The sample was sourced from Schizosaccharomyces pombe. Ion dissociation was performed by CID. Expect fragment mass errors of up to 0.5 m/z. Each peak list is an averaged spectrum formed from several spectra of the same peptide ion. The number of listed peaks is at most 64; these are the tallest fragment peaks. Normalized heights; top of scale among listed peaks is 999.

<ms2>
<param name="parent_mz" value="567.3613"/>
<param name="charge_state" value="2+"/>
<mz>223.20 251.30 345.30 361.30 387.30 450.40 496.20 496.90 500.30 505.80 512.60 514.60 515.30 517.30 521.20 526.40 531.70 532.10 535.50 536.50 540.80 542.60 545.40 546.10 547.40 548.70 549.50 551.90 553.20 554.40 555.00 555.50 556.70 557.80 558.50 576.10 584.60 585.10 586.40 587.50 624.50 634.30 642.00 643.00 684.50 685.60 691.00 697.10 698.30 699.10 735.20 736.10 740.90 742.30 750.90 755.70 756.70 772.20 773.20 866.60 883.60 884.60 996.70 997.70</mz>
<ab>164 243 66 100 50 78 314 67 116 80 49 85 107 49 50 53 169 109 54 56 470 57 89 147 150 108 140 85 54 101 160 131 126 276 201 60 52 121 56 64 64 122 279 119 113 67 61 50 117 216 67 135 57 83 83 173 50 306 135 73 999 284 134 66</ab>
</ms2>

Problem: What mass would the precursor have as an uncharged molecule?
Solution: 1132.708 Da; that is (m/z − 1.00728) times 2.

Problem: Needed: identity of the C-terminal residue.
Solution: R (arginine).

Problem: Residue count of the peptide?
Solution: Number of residues: 10.

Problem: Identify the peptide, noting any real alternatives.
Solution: HIQAILIGIR [99%]

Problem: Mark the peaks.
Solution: 223.20 a2; 251.30 b2; 345.30 y3; 361.30 b3-H2O; 450.40 b4; 535.50 a5; 545.40 b5-H2O; 554.40 y5-NH3; 558.50 prec-H2O^2+; 684.50 y6; 755.70 y7; 756.70 y7 M+1; 866.60 y8-NH3; 883.60 y8; 884.60 y8 M+1; 996.70 y9; 997.70 y9 M+1

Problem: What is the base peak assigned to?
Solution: At m/z 883.60: y8, corresponding to the last 8 residues (QAILIGIR), charge 1+.